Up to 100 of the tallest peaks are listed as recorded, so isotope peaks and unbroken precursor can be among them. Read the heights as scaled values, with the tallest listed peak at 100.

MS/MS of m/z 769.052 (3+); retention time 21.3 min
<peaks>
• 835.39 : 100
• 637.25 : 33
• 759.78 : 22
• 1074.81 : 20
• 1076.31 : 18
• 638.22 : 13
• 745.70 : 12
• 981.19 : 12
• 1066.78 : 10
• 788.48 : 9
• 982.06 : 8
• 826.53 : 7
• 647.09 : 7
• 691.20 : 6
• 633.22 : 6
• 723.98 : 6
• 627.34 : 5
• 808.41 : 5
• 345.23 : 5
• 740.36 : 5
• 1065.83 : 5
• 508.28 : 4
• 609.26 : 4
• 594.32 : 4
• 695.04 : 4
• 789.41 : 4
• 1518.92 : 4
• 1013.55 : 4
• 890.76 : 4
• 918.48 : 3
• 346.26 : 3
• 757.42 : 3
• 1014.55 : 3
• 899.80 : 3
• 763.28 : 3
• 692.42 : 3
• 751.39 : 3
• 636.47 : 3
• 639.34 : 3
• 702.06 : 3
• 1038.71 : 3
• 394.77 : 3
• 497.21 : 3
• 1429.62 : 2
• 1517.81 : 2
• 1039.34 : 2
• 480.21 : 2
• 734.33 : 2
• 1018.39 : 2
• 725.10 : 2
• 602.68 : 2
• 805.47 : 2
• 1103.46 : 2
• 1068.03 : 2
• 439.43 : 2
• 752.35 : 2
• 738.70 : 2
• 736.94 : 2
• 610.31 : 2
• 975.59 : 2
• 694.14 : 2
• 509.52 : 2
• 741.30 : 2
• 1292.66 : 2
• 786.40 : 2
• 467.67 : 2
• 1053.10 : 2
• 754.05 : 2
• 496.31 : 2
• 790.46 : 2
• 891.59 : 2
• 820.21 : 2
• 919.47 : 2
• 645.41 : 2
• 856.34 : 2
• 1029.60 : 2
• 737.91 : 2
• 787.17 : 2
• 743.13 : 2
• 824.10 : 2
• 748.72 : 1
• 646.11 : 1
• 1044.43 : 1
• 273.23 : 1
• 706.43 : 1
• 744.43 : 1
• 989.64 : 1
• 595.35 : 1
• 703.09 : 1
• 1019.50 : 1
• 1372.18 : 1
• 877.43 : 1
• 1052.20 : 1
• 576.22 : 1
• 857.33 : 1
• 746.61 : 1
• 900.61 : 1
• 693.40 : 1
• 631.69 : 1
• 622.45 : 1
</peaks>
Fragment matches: no assignments
First choice: none found
Measured neutral mass: 2304.134 Da

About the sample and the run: The sample was obtained from Homo sapiens. Sample conditions: material: cells (streptavidin-enriched proximity-labeled proteins); genotype: doxycycline-inducible AT1R-APEX overexpression; extract: biotin-streptavidin enrichment; method: TMT multiplexed labeling, Orbitrap. Digestion of the proteins employed trypsin. Peptide fragmentation: CID. Fragment m/z values are accurate only to about 0.5.